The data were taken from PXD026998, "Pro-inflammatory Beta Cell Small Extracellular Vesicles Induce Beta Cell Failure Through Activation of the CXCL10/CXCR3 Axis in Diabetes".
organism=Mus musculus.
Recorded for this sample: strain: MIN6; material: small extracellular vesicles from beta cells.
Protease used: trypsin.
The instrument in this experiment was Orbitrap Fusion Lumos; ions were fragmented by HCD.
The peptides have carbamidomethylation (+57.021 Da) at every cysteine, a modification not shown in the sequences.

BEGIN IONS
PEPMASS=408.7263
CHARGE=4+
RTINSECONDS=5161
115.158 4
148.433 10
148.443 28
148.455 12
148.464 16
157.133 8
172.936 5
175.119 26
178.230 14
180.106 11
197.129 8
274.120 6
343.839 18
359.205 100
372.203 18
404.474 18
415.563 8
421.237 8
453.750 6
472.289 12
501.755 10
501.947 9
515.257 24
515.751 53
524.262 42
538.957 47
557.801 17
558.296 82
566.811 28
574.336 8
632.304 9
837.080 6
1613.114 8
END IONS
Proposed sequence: VPTEGHSEPILLPSR 90%
Elemental formula: C72H118N20O23
Monoisotopic mass: 1630.8679 Da
Share of listed intensity explained: 33%
Measured neutral mass: 1630.876 Da
Stretches of unproven order: V1-P2, T3-I10, P13-S14
Labelled peaks:
| m/z | ion |
|---|---|
| 359.205 | y(3) |
| 524.262 | b(10)++ |
| 175.119 | y(1) |
| 515.257 | b(10)-H2O++ |
| 472.289 | y(4) |
| 180.106 | y(3)++ |
| 197.129 | b(2) |